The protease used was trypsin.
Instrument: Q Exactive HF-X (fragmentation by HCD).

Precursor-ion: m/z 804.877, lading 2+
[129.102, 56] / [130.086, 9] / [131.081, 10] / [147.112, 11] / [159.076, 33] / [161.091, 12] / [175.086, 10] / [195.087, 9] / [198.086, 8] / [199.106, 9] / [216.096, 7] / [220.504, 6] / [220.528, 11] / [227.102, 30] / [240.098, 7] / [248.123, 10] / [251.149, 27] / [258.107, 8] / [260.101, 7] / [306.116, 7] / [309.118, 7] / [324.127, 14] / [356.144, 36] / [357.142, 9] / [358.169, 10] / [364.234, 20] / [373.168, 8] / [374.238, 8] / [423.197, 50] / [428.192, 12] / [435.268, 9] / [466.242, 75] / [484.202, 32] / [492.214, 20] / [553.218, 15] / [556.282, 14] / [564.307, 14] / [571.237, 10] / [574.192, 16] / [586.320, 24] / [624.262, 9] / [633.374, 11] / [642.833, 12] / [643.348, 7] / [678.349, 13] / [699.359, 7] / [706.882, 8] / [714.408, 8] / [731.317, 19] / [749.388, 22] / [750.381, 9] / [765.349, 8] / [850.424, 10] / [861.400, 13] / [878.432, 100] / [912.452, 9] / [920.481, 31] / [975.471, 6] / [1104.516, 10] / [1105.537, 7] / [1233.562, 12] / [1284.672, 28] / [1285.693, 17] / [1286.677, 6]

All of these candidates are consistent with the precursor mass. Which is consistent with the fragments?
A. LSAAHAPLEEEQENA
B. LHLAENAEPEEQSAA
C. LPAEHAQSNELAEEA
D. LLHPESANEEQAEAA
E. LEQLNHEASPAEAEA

Pick B, LHLAENAEPEEQSAA. Matched b and y ions: 0 for A, 13 for B, 0 for C, 2 for D and 0 for E.

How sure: confident
Peak identities: b8 878.432, internal-EPE 356.144, internal-PEEQ 484.202, b2 251.149, b7 749.388, b3 364.234, y7 731.317, b5 564.307, b8-NH3 861.400, b6 678.349, b11 1233.562, y2 161.091, b10 1104.516, y4-H2O 358.169, y3 248.123, b4 435.268, b9 975.471